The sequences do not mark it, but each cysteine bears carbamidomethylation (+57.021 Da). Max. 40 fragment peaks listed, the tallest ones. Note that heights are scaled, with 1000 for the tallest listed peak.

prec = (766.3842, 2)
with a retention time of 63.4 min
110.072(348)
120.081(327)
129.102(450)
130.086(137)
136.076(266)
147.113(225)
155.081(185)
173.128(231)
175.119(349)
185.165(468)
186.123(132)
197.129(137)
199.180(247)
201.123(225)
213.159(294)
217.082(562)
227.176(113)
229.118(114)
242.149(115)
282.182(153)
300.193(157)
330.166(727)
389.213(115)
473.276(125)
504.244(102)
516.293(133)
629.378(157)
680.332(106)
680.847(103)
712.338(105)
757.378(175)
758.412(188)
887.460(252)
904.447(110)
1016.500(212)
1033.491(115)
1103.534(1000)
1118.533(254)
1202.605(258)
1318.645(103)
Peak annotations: 175.119 is y1+, 185.165 is internal-LV-CO, 201.123 is internal-DL-CO, 213.159 is internal-LV, 217.082 is b2+, 229.118 is internal-DL, 282.182 is internal-LVS-H2O, 300.193 is internal-LVS, 330.166 is b3+, 516.293 is y4+, 629.378 is y5+, 757.378 is precursor-H2O++, 758.412 is y6+, 887.460 is y7+, 1016.500 is y8+, 1103.534 is y9+, 1202.605 is y10+
Hits:
1) TDLVSEEELNNLR (99%)
Mods: none
Chemical formula: C63H106N18O26
Bond coverage: 9 of 12
Protein match: Zinc-regulated GTPase metalloprotein activator 1 (Zng1, Q8VEH6)
Protein positions: 203-215

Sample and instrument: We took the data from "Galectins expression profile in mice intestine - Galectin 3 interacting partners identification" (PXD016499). Species: Mus musculus. Sample details: strain: C57BL/6; material: jejunum enterocytes. Proteolysis: trypsin. Fragmentation used: HCD.